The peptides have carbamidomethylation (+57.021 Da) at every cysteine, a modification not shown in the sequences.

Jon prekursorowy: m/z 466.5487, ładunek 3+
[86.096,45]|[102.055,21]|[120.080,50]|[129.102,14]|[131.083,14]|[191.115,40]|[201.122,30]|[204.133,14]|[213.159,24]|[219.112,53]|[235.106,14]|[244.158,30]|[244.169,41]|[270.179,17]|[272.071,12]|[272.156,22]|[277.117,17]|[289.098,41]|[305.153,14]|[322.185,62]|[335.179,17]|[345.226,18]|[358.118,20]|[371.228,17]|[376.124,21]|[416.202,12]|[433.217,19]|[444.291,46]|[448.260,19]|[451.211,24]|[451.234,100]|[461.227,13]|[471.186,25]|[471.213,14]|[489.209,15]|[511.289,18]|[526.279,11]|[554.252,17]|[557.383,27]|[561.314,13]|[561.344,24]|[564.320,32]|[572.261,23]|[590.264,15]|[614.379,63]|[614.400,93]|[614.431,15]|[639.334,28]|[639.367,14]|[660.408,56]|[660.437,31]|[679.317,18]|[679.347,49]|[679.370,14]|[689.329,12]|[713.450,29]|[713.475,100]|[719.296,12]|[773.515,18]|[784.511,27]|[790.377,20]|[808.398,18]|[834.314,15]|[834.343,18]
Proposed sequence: CQSLTEDLEFR
Probability: 0.99
Modifications: only the fixed ones
Elemental formula: C58H92N16O22S
Theoretical neutral mass: 1396.6293 Da
Mass error: -3.6 ppm
Matched intensity: 34%
Backbone bonds with an ion: 8 of 10
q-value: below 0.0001
Ion assignments: 86.096 = imm(L/I) | 102.055 = imm(E) | 120.080 = imm(F) | 272.071 = b2-NH3 | 289.098 = b2 | 322.185 = y2 | 358.118 = b3-H2O | 376.124 = b3 | 433.217 = y3-H2O | 451.234 = y3 | 471.213 = b4-H2O | 489.209 = b4 | 564.320 = y4 | 572.261 = b5-H2O | 590.264 = b5 | 679.347 = y5 | 719.296 = b6 | 790.377 = y6-H2O | 808.398 = y6 | 834.343 = b7

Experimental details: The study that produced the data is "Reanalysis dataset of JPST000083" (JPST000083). Organism: Homo sapiens. Recorded for this sample: strain: 414C2 induced pluripotent stem cell line; material: cells. The proteins underwent trypsin digestion. The mass spectrometer used for acquisition was TripleTOF 5600.